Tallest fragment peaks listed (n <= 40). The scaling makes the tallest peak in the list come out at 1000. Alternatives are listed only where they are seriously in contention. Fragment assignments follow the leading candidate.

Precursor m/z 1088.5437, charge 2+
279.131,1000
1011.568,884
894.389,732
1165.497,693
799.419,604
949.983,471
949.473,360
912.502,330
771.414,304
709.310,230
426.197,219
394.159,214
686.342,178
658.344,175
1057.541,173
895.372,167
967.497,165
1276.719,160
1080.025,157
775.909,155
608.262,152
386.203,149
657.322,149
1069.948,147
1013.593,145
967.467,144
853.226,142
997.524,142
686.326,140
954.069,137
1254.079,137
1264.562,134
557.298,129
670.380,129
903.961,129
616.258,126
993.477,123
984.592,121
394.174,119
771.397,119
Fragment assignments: y2 279.131; b9 1011.568; y8 894.389; y11 1165.497; b7 799.419; b18²⁺ isotope 949.983; b18²⁺ 949.473; b8 912.502; y6 709.310; y3 394.159; b6 686.342; a6 658.344; parent-NH3²⁺ 1080.025; b15-H2O²⁺ 775.909; y5 608.262; int. VGQT 386.203; y18²⁺ 967.467; y12 1264.562; b5 557.298
Putative IDs:
1) LEEGKEILVGDVGQTVDDPY | 99%
Modified residues: none
Bond coverage: 11 of 19
Protein match: Cofilin-1 (Cfl1, P18760)
Location: 49-68
Neutral mass: 2175.073 Da
Order not fixed by the main ion series: L1-E2, E3-K5, G10-V12, G13-Q14, V16-D17, P19-Y20

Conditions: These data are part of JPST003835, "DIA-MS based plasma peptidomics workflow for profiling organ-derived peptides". The sample was prepared from Mus musculus. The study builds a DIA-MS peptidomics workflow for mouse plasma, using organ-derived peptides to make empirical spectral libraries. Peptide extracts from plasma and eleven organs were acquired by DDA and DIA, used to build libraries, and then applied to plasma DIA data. Prep note: protease digestion skipped. MS instrument: timsTOF HT.